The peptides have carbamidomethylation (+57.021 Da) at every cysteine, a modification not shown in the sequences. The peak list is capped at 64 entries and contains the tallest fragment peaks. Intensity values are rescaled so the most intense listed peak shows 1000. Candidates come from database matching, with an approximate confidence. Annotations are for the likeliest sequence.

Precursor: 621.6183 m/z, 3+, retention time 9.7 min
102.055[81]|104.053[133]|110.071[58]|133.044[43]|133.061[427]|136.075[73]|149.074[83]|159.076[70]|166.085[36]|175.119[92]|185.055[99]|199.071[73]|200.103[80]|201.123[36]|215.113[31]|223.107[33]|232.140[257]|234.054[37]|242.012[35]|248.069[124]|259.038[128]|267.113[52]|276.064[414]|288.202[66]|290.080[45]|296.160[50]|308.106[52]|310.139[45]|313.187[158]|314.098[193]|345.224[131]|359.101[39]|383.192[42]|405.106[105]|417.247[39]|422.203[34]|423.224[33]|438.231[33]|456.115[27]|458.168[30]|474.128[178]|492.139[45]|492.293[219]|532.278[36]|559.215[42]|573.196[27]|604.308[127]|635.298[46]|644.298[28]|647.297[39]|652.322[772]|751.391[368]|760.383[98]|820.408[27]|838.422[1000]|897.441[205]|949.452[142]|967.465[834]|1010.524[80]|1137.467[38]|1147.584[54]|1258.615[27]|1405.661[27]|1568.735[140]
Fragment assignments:
- 175.12: y1 +R
- 288.20: y2 +I
- 417.25: y3 +E
- 532.28: y4 +D
- 647.30: y5 +D
- 760.38: y6 +L
- 897.44: y7 +H
- 1010.52: y8 +L
- 1147.58: y9 +H
- 1405.66: y11 +EE
- 1568.74: y12 +Y
- 458.17: b3 +M(ox)FY
- 1258.62: y10-H2O
- 267.11: a2
- 102.06: imm. E
- 104.05: imm. M
- 110.07: imm. H
- 136.08: imm. Y
Likeliest peptide: M(ox)FYEEHLHLDDEIR
Probability correct: 0.99
Other contenders: none close
Modifications: oxidation on M1 | Elemental formula: C82H119N21O27S | Theoretical neutral mass: 1861.8305 Da | Intensity explained: 16% | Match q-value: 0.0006

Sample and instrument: Protease used: trypsin. Tandem mass spectra were obtained on Orbitrap Fusion Lumos.